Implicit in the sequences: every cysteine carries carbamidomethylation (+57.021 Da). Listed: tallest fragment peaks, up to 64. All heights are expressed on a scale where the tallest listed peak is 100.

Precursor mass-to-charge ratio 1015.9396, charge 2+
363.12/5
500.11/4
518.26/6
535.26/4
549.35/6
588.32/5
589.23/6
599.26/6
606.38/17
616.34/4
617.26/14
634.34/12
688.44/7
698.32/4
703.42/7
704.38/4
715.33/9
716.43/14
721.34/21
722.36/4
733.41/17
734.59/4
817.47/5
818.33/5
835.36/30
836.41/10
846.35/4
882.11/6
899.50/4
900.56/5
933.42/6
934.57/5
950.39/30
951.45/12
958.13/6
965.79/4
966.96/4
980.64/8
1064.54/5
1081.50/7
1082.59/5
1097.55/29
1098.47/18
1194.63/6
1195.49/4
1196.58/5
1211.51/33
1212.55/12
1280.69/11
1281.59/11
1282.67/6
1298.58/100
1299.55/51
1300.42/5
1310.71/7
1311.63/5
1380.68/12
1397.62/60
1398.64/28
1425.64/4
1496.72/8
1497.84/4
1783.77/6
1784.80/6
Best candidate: AFSDNVVSNFDNN(deam)GWDTK (98%)
Monoisotopic mass: 2029.8654 Da | Precursor mass error: -0.4 ppm | Explained intensity: 87% | Bonds covered: 13 of 17 | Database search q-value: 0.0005 | Protein match: PDxFFG protein (mhp165, Q601N7) | Location: 932-949 | Taxon: Mesomycoplasma hyopneumoniae
Peaks accounted for:
1298.58 → y11
1397.62 → y12
1299.55 → y11 iso1
1211.51 → y10
835.36 → y7
950.39 → y8
1097.55 → y9
1398.64 → y12 iso1
721.34 → y6
1098.47 → y9 iso1
606.38 → y5 or a6
733.41 → b7
716.43 → b7-NH3
617.26 → b6-NH3
951.45 → y8 iso1
1380.68 → y12-NH3
634.34 → b6
1212.55 → y10 iso1
1281.59 → y11-NH3
836.41 → y7 iso1
715.33 → b7-H2O
1496.72 → y13
980.64 → y17 2+
703.42 → y6-H2O
1310.71 → b12
1081.50 → b10
1784.80 → b16 iso1
589.23 → y5-NH3
518.26 → b5-NH3
549.35 → y4
1783.77 → b16
933.42 → y8-NH3
1082.59 → b10 iso1
1064.54 → b10-NH3
817.47 → y7-H2O
1311.63 → b12 iso1
588.32 → y5-H2O
1196.58 → b11
363.12 → y3
616.34 → b6-H2O
1425.64 → b13
535.26 → b5
722.36 → y6 iso1
1497.84 → y13 iso1
734.59 → b7 iso1

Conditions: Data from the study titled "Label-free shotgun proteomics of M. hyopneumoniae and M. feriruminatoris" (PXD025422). The study covers Mesomycoplasma hyopneumoniae 232 and Mycoplasma feriruminatoris. The proteins were cleaved with trypsin. The measurements used LTQ Orbitrap Velos as the mass spectrometer and CID for fragmentation. Fragment m/z values are accurate only to about 0.5.